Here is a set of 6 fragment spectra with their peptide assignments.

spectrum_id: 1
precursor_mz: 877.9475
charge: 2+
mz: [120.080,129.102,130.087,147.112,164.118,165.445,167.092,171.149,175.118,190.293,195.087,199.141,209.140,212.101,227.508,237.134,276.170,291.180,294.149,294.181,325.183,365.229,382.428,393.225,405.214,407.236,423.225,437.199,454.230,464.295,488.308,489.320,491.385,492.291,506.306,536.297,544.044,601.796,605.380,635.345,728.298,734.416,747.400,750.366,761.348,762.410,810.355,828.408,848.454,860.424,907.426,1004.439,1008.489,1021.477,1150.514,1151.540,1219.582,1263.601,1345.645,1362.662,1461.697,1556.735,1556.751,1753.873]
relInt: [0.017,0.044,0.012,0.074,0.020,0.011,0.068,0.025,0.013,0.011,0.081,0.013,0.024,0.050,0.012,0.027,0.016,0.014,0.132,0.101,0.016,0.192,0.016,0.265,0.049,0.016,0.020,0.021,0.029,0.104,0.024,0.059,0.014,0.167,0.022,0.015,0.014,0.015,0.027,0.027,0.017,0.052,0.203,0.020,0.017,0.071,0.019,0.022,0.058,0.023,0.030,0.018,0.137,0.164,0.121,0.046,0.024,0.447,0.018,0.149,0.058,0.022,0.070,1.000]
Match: VVGHVLENC[Carbamidomethyl]PNLEFK (99%)
Calculated mass: 1753.8821 Da
Taxon: Trichoplusia ni
Peaks accounted for: 1263.601 -> y10, 393.225 -> b4, 747.400 -> y6, 365.229 -> a4, 492.291 -> b5, 1021.477 -> y8, 1362.662 -> y11, 1008.489 -> b9, 1150.514 -> y9, 464.295 -> a5, 294.181 -> y2, 195.087 -> internal GH, 147.112 -> y1, 1556.751 -> y13, 167.092 -> internal GH-CO, 848.454 -> b8, 1461.697 -> b13, 734.416 -> b7, 212.101 -> internal PN, 405.214 -> y3-H2O, 129.102 -> y1-H2O, 907.426 -> y7, 454.230 -> internal PNLE, 237.134 -> internal HV, 605.380 -> b6, 171.149 -> a2, 1219.582 -> b11, 209.140 -> internal HV-CO, 828.408 -> y14^2, 750.366 -> y12^2, 423.225 -> y3, 1004.439 -> y8-NH3, 1345.645 -> y11-NH3, 120.080 -> immonium F, 407.236 -> internal GHVL, 325.183 -> internal PNL, 276.170 -> y2-H2O, 199.141 -> b2, 130.087 -> y1-NH3

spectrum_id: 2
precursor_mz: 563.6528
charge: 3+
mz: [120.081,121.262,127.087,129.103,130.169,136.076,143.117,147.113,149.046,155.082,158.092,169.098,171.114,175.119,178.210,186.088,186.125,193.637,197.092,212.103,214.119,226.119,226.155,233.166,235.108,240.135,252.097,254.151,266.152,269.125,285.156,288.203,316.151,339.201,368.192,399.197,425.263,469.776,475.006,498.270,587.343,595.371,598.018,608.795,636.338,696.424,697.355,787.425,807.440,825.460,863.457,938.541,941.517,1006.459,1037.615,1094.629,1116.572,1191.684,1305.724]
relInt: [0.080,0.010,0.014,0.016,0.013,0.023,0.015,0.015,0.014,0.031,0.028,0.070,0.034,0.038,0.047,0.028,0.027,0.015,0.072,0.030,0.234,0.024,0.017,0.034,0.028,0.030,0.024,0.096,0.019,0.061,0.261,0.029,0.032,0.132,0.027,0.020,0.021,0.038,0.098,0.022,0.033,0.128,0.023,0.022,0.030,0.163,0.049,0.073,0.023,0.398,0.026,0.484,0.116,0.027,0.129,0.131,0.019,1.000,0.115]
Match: VNAVNPGVIETGIHLR (99%)
Calculated mass: 1687.9370 Da
Peaks accounted for: 1191.684 -> y11, 938.541 -> y8, 825.460 -> y7, 285.156 -> b3, 214.119 -> b2, 696.424 -> y6, 1094.629 -> y10, 1037.615 -> y9, 595.371 -> y5, 1305.724 -> y12, 254.151 -> internal PGV, 197.092 -> b2-NH3, 269.125 -> internal NPG, 175.119 -> y1, 469.776 -> y8^2, 171.114 -> internal AV, 587.343 -> y11-H2O^2, 155.082 -> internal PG, 212.103 -> internal NP, 288.203 -> y2, 186.088 -> internal NA, 158.092 -> y1-NH3, 368.192 -> internal VNPG, 186.125 -> a2, 807.440 -> y7-H2O, 498.270 -> b5, 425.263 -> y3, 399.197 -> internal NAVN, 143.117 -> internal AV-CO, 127.087 -> internal PG-CO

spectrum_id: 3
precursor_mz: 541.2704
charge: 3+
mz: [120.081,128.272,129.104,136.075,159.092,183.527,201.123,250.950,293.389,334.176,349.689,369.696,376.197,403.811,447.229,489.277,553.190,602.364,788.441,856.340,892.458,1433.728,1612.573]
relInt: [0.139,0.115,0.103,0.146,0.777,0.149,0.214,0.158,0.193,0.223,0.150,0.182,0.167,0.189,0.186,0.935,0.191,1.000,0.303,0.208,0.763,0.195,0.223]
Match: VDYNDNLWILSNR (90%)
Calculated mass: 1620.7896 Da
Taxon: Trichoplusia ni
Peaks accounted for: 602.364 -> y5, 489.277 -> y4, 159.092 -> immonium W, 788.441 -> y6, 201.123 -> internal LS, 376.197 -> y3, 136.075 -> immonium Y

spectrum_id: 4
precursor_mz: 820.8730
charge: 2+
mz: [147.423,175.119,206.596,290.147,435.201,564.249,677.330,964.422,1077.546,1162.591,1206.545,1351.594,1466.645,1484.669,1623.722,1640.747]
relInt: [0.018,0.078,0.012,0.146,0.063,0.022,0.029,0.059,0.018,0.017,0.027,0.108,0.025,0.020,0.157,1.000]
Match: RYDELPPMYADDR (90%)
Calculated mass: 1639.7301 Da
Taxon: Trichoplusia ni
Peaks accounted for: 1640.747 -> prec, 290.147 -> y2, 1351.594 -> b11, 175.119 -> y1, 435.201 -> b3, 964.422 -> y8, 677.330 -> b5, 1206.545 -> y10, 1466.645 -> b12, 564.249 -> b4

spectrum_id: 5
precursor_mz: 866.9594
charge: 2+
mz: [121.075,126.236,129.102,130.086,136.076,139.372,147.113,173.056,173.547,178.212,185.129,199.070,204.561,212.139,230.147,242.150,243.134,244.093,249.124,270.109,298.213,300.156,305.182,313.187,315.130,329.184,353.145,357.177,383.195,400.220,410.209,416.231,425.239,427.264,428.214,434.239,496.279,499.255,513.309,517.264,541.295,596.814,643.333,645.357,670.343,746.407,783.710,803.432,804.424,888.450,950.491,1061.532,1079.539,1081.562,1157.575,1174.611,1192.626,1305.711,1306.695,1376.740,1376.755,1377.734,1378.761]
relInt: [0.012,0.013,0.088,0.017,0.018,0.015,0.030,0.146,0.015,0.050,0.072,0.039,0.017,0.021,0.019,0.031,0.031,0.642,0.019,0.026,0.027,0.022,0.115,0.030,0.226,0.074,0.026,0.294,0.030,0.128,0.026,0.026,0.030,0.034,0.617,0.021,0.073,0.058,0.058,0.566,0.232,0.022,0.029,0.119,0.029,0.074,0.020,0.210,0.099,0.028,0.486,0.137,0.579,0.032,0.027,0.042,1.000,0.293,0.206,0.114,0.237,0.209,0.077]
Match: DGAIAILEFGTKPDGTK (99%)
Calculated mass: 1731.9043 Da
Taxon: Trichoplusia ni
Peaks accounted for: 1192.626 -> y11, 244.093 -> b3, 428.214 -> b5, 1079.539 -> y10, 517.264 -> y5, 950.491 -> y9, 357.177 -> b4, 1305.711 -> y12, 541.295 -> b6, 803.432 -> y8, 173.056 -> b2, 1061.532 -> y10-H2O, 400.220 -> a5, 645.357 -> y6, 305.182 -> y3, 1376.740 -> y13, 129.102 -> y1-H2O, 746.407 -> y7, 329.184 -> a4, 185.129 -> internal AI, 499.255 -> y5-H2O, 1174.611 -> y11-H2O, 243.134 -> internal LE, 242.150 -> internal GAI, 147.113 -> y1, 313.187 -> internal GAIA, 298.213 -> internal IAI, 270.109 -> internal PDG, 410.209 -> b5-H2O, 596.814 -> y11^2, 434.239 -> internal FGTK, 230.147 -> y2-H2O, 130.086 -> y1-NH3

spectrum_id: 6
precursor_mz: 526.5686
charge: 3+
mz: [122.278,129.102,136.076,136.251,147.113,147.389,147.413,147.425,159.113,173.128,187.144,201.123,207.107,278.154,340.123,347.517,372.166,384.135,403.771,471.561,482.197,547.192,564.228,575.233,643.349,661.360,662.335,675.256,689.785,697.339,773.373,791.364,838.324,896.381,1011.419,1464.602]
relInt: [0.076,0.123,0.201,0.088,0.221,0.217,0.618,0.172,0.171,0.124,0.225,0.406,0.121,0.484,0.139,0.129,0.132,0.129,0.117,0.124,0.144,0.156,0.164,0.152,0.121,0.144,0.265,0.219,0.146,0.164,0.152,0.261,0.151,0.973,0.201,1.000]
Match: LSAASHDPYNEDMK (90%)
Calculated mass: 1576.6828 Da
Peaks accounted for: 1464.602 -> y13, 896.381 -> y7, 278.154 -> y2, 201.123 -> b2, 147.113 -> y1, 136.076 -> immonium Y, 340.123 -> internal SHD, 173.128 -> a2, 129.102 -> y1-H2O

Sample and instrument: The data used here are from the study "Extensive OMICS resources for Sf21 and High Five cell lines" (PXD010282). The study covers Spodoptera frugiperda and Trichoplusia ni. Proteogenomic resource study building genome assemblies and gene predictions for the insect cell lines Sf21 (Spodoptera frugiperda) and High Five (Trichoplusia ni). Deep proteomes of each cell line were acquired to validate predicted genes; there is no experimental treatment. The digestion used trypsin. Peaks come from MaxQuant's processed lists, in which most multiply charged fragments are given as 1+.